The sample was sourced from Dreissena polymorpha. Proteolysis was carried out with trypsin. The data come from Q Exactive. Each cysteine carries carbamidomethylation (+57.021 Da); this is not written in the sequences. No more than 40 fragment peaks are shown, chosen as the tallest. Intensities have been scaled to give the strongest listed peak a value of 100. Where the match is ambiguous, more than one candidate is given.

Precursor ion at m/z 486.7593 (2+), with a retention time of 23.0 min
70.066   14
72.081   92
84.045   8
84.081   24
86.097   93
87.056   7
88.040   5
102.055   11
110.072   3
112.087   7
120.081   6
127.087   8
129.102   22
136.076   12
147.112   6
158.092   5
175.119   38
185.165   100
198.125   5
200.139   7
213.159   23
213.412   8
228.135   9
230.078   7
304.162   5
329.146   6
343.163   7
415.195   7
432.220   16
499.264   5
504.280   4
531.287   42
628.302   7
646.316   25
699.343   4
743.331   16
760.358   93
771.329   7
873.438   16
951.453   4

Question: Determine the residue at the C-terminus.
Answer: It is arginine (R).

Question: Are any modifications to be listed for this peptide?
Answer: Nope.

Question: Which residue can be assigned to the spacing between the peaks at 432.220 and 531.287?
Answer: The difference is 99.067, which corresponds to valine (V), residue mass 99.068.

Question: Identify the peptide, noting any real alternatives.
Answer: VLNDVQER (99%)

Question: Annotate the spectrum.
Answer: {"72.081": "immonium V", "84.045": "immonium E-H2O", "86.097": "immonium L/I", "87.056": "immonium N", "88.040": "immonium D", "102.055": "immonium E", "112.087": "immonium R-NH3", "158.092": "y1-NH3", "175.119": "y1", "185.165": "a2", "200.139": "int(LN-CO)", "213.159": "b2", "228.135": "int(LN)", "230.078": "int(ND)", "304.162": "y2", "329.146": "int(NDV)", "343.163": "int(LND)", "415.195": "y3-NH3", "432.220": "y3", "531.287": "y4", "628.302": "y5-H2O", "646.316": "y5", "743.331": "y6-NH3", "760.358": "y6", "873.438": "y7"}